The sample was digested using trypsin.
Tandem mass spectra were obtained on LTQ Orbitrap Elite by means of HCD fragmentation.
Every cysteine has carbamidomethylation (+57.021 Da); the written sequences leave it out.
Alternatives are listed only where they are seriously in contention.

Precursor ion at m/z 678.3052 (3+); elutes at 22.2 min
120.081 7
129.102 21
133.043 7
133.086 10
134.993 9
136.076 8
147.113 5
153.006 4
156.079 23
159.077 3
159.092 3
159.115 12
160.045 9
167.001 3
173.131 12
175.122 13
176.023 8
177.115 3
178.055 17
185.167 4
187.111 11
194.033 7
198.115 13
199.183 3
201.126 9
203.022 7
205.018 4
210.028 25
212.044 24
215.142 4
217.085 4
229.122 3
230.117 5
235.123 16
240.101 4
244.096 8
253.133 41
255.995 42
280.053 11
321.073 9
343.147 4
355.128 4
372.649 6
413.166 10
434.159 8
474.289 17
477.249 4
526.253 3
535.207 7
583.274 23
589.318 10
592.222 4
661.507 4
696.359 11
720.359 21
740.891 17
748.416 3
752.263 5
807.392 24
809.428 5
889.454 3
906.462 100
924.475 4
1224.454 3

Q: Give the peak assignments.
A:
- 906.462: y8-H2O
- 253.133: y2
- 583.274: y5
- 156.079: y1
- 235.123: y2-H2O
- 696.359: y6
- 413.166: y3
- 321.073: b2
- 434.159: b3
- 133.043: a1
- 535.207: b4
- 752.263: b6
- 924.475: y8
- 526.253: y4
- 1224.454: b10

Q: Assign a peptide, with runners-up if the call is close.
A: CCLTGCTQQDLLGLCPH (confidence 90%)

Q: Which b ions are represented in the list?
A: b2, b3, b4, b6 and b10.

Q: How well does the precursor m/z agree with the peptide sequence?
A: The expected m/z is 678.2951, making the error +14.9 ppm.

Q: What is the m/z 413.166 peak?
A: m/z 413.166: y3, the last 3 residues (CPH), charge 1+.